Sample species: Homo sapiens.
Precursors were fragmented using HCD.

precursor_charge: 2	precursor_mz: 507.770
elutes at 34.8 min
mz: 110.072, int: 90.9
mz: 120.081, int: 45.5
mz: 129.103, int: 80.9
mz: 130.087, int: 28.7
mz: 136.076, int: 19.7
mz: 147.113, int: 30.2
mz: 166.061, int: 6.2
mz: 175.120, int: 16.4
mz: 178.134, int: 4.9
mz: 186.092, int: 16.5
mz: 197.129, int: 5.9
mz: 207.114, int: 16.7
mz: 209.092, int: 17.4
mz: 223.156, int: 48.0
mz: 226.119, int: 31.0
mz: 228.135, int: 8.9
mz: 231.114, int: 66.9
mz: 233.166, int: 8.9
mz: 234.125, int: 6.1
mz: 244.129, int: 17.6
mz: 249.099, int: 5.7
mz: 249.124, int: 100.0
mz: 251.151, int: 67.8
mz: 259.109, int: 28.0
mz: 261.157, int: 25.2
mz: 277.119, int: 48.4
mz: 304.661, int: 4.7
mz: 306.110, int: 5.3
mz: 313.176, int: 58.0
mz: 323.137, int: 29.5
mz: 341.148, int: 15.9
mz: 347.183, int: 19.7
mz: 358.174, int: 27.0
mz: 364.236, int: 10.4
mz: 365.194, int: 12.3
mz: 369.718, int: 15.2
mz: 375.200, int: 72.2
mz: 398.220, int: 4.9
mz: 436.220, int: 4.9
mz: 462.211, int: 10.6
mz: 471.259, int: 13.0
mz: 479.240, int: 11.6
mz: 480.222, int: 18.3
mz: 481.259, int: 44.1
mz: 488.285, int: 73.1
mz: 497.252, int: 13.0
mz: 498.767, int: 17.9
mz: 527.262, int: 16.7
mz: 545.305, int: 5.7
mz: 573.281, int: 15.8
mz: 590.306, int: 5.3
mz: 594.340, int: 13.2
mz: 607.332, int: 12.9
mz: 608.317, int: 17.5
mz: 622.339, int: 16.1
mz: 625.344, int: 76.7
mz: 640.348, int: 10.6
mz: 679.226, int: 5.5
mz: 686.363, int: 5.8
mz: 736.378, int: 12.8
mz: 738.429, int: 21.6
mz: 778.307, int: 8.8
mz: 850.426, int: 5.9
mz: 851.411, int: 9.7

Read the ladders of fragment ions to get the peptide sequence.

Precursor (2+) at m/z 507.770: neutral mass 1013.525 Da.

y ions read from the C-terminal end; the starting point is water plus a proton (19.018):
y1 147.113: +128.095 = K
y2 261.157: +114.044 = N
y3 375.200: +114.043 = N
y4 488.285: +113.085 = L/I
y5 625.344: +137.059 = H
y6 738.429: +113.085 = L/I
End of the y ladder to MH+: 276.10 = a gap (could be E + F, in either order)

The b ions, taken from the N-terminus, build up from a proton (1.007):
b2 277.119: +276.112 = a gap (could be E + F, in either order)
b4 527.262: +250.143 = a gap (could be H + L/I, in either order)
b5 640.348: +113.086 = L/I
Step from the last b ion to MH+ less water: 356.17 = an unresolved gap

These steps get as far as [276.112]LHLNNK, leaving the gaps open. L stands for leucine or isoleucine, which have the same mass.

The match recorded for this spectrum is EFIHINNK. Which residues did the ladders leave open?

276.112 = EF (calculated 276.111)
Calculated mass 1013.529 Da; observed 1013.525 Da.

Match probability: 90%
What each peak is: 110.072 H immonium; 120.081 F immonium; 129.103 y1-H2O; 130.087 y1-NH3; 147.113 y1; 223.156 int. IH-CO; 228.135 int. IN; 244.129 y2-NH3; 249.124 a2; 251.151 int. IH; 259.109 b2-H2O; 261.157 y2; 277.119 b2; 304.661 y5-NH3^2+; 313.176 y5^2+; 358.174 y3-NH3; 364.236 int. IHI; 365.194 int. HIN; 369.718 y6^2+; 375.200 y3; 398.220 int. FIH; 471.259 y4-NH3; 479.240 int. HINN; 488.285 y4; 498.767 precursor-H2O^2+; 527.262 b4; 608.317 y5-NH3; 622.339 b5-H2O; 625.344 y5; 640.348 b5; 736.378 b6-H2O; 738.429 y6; 850.426 b7-H2O; 851.411 b7-NH3